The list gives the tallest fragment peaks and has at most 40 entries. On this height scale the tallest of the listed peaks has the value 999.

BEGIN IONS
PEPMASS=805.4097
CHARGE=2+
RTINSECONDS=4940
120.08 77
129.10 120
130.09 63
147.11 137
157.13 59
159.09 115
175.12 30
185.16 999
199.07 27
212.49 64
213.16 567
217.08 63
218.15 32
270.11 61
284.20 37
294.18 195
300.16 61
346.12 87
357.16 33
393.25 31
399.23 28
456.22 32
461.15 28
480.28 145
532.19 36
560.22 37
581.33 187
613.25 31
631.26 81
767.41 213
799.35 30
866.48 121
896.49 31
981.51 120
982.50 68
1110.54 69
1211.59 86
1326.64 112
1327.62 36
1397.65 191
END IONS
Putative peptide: VLADTEDVWTSVFK
How sure: 99%
Mods: none | Molecular formula: C74H112N16O24 | Theoretical neutral mass: 1608.8035 Da | Precursor error: +0.8 ppm | Explained intensity: 83% | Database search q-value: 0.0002
Peak identities: {"a2": 185.16, "b2": 213.16, "y6": 767.41, "y2": 294.18, "y12": 1397.65, "y5": 581.33, "y4": 480.28, "y1": 147.11, "y7": 866.48, "y8": 981.51, "y1-H2O": 129.10, "imm. W": 159.09, "internal-DTE": 346.12, "y10": 1211.59, "imm. F": 120.08, "y9": 1110.54, "y1-NH3": 130.09, "internal-DT": 217.08, "internal-LAD": 300.16, "b3": 284.20, "y3": 393.25, "b4": 399.23, "internal-DTED": 461.15, "internal-DT-H2O": 199.07}

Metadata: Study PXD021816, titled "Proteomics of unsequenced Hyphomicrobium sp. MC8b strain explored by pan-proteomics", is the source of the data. Sample origin: Hyphomicrobium sp. MC8b. Recorded for this sample: strain: MC8b; material: cells; medium: mineral minimal medium; time: exponential phase; genome: PRJEB40967. Proteins were digested with trypsin. MS/MS acquired on Q Exactive HF.